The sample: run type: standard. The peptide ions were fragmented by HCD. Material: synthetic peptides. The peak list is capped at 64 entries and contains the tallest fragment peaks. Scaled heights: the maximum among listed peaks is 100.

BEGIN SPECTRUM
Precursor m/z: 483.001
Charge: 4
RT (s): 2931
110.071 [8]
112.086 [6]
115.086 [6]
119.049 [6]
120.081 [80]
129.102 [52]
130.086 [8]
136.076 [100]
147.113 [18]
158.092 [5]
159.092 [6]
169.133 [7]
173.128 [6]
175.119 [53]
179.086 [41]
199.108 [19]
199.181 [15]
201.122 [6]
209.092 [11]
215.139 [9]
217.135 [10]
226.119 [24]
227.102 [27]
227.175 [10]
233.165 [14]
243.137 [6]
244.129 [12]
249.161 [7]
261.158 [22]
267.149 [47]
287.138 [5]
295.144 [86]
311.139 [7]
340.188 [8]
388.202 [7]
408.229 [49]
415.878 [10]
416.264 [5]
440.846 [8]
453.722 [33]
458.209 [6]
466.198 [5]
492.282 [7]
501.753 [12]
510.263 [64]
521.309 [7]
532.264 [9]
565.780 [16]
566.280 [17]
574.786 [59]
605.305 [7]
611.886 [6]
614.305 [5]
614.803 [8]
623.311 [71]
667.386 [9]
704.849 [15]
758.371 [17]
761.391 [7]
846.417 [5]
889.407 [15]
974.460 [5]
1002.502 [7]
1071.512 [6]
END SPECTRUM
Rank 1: FFLLYPELMSRYGHR (99%)
PTMs: none | Formula: C92H133N23O21S | Monoisotopic mass: 1927.9767 Da | Backbone bonds with an ion: 10 of 14 | Order taken from the database: S10-R11, Y12-H14
Fragment annotation:
* 110.071 = imm. H
* 112.086 = imm. R-NH3
* 120.081 = imm. F
* 136.076 = imm. Y
* 158.092 = y1-NH3
* 175.119 = y1
* 199.108 = int(PE-CO)
* 199.181 = int(LL-CO)
* 209.092 = int(PE-H2O)
* 227.102 = int(PE)
* 227.175 = int(LL)
* 233.165 = int(FL-CO)
* 261.158 = int(FL)
* 267.149 = a2
* 295.144 = b2
* 340.188 = int(PEL)
* 388.202 = y6²⁺
* 408.229 = b3
* 415.878 = y10³⁺
* 453.722 = y7²⁺
* 501.753 = y8-NH3²⁺
* 510.263 = y8²⁺
* 521.309 = b4
* 532.264 = y4
* 565.780 = y9-H2O²⁺
* 566.280 = y9-H2O²⁺+i
* 574.786 = y9²⁺
* 614.305 = y10-H2O²⁺
* 614.803 = y10-NH3²⁺
* 623.311 = y10²⁺
* 704.849 = y11²⁺
* 758.371 = y6-NH3
* 761.391 = y12²⁺
* 889.407 = y7-NH3
* 1002.502 = y8-NH3